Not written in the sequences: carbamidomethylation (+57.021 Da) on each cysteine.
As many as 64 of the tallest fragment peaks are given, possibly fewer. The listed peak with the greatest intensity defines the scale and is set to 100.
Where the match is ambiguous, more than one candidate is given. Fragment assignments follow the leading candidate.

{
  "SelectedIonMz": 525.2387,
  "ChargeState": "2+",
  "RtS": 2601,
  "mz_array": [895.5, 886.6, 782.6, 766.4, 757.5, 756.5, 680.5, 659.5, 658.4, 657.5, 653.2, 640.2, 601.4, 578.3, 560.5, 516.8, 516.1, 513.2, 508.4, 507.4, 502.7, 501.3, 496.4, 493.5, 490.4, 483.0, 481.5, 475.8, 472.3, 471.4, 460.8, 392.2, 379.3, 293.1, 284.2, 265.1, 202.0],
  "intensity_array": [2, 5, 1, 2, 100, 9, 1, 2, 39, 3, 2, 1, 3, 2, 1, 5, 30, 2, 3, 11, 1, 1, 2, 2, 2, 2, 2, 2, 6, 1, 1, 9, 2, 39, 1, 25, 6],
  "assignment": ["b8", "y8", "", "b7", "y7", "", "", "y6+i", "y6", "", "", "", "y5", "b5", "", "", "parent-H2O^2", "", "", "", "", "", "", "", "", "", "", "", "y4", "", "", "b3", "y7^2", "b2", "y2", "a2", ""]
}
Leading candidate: YEVGEGMEK(+8.01)
Match confidence: confident
Elemental formula: C38[13C]6H68N8[15N]2O17S
Error: +0.2 ppm
Intensity explained: 82%
Backbone bonds with an ion: 7 of 8
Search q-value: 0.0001
Neutral mass: 1048.463 Da
Order taken from the database: G6-M7

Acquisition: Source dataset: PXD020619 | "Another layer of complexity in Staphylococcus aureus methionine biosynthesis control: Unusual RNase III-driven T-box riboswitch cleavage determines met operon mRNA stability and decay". The sample was obtained from Staphylococcus aureus subsp. aureus str. Newman. Peptides were generated by digestion with trypsin. Peptide fragmentation: CID. Fragment tolerance: 0.5 m/z.